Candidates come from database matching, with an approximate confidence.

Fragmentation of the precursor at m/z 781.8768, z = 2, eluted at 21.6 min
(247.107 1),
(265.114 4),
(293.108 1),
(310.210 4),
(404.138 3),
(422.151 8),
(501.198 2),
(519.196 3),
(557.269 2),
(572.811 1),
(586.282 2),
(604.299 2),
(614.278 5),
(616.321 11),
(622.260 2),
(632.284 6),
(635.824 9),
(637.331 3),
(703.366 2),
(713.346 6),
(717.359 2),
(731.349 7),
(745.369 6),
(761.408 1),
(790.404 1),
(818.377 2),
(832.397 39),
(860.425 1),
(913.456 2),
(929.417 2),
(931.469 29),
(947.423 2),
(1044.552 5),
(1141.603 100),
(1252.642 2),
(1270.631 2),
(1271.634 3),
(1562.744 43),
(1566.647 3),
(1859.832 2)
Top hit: EYEPIVSEPAETAK
Reliability: 99%
Mods: none; Chemical formula: C69H107N15O26; Matched intensity: 93%; Bond coverage: 8 of 13; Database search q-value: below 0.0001; Protein: Uncharacterized protein (PDIGIT_LOCUS14815, A0A9W4XUY1); Location: 33-46; Protein's organism: Periconia digitata
Peaks accounted for: 265.114 is a2, 293.108 is b2, 310.210 is internal PIV, 404.138 is b3-H2O, 422.151 is b3, 501.198 is b4-H2O, 519.196 is b4, 614.278 is b5-H2O, 616.321 is y6, 632.284 is b5, 635.824 is y12++, 713.346 is b6-H2O, 717.359 is y13++, 731.349 is b6, 745.369 is y7, 818.377 is b7, 832.397 is y8, 913.456 is y9-H2O, 929.417 is b8-H2O, 931.469 is y9, 947.423 is b8, 1044.552 is y10, 1141.603 is y11, 1252.642 is y12-H2O, 1270.631 is y12, 1271.634 is y12 M+1, 1562.744 is p

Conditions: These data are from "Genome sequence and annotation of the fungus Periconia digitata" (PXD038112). Taxonomy: Periconia digitata. The sample: strain: Y3 (CNCM I-4278); material: mycelium. The protease here was trypsin. Tandem mass spectra were obtained on timsTOF Pro.